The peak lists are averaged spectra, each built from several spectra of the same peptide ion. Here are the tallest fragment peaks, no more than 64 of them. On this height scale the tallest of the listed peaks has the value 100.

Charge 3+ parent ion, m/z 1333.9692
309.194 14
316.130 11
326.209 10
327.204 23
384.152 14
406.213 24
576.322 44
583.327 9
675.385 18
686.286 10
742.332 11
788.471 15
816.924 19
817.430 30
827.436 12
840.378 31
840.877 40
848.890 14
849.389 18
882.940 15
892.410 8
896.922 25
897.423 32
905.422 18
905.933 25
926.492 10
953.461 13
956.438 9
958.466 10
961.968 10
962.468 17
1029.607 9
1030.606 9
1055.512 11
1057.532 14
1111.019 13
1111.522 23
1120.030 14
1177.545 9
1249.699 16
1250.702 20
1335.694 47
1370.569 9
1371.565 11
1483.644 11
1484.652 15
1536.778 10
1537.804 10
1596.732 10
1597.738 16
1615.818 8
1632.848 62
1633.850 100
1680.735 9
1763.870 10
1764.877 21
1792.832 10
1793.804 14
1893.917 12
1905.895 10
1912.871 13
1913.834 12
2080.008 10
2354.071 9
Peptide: Q(pyro)VVPDYEHLHDAYELLWEM(ox)PGNDGYLQLVGIMQK 90%
PTMs: cyclisation to pyroglutamate on Q1 and oxidation on M19
Formula: C182H267N43O55S2
Calculated mass: 3998.8859 Da
Matched intensity: 53%
Bonds covered: 11 of 33
Protein match: Ribonucleoside-diphosphate reductase 1 subunit alpha (nrdA, P00452)
Protein positions: 654-687
Species: Escherichia coli
Marked peaks:
1633.850: y15 13C
1632.848: y15
576.322: y5
840.877: b14²⁺ 13C
897.423: b15²⁺ 13C
840.378: b14²⁺
817.430: y15²⁺ 13C
896.922: b15²⁺
406.213: y3
1111.522: b18²⁺ 13C
1250.702: y11 13C
816.924: y15²⁺
675.385: y6
1249.699: y11
1597.738: b27-H2O²⁺
788.471: y7
384.152: internal PGND
1111.019: b18²⁺
953.461: b16²⁺
1792.832: b15
1905.895: b16
1030.606: y9 13C
1029.607: y9
1615.818: y15-NH3

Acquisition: Organism(s): Escherichia coli. Fragmentation used: HCD.